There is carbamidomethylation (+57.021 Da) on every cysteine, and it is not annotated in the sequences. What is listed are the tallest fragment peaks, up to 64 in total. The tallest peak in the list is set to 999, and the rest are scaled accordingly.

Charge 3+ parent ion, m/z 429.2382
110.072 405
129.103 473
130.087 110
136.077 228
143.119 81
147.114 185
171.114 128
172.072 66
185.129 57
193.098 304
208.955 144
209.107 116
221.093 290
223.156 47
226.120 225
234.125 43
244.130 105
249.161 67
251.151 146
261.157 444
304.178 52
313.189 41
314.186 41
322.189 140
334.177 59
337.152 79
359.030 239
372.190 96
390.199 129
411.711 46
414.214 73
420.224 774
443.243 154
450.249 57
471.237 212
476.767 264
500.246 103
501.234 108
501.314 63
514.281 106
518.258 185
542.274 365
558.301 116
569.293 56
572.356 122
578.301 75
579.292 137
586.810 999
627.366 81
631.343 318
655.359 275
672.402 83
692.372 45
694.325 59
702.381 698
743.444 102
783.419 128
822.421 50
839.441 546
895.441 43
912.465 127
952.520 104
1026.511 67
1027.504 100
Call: IGYLHAIQENK (prob. 99%)
Modified residues: none
Elemental formula: C58H92N16O17
Error: +7.9 ppm
Protein: Small integral membrane protein 8 (SMIM8, Q96KF7)
Location: 64-74
Observed mass: 1284.693 Da
Stretches of unproven order: none
Fragment assignments: 586.81 y(10)++; 420.22 y(7)++; 702.38 y(6); 839.44 y(7); 129.10 y(1)-H2O; 261.16 y(2); 110.07 Imm-H; 631.34 y(5); 193.10 GY-CO internal; 221.09 GY internal; 655.36 b(6); 476.77 y(8)++; 136.08 Imm-Y; 471.24 GYLH internal; 518.26 y(4); 147.11 y(1); 251.15 LH internal; 322.19 LHA internal; 390.20 y(3); 171.11 b(2); 558.30 y(9)++; 130.09 y(1)-NH3; 501.23 y(4)-NH3; 244.13 y(2)-NH3; 952.52 y(8); 500.25 y(4)-H2O; 372.19 y(3)-H2O; 143.12 a(2); 627.37 a(6); 578.30 y(10)-NH3++; 414.21 YLH internal; 334.18 b(3); 185.13 AI internal; 450.25 HAIQ internal; 822.42 y(7)-NH3; 223.16 LH-CO internal; 411.71 y(7)-NH3++; 313.19 AIQ internal

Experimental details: The analysed material came from Homo sapiens. MS/MS fragmentation: HCD.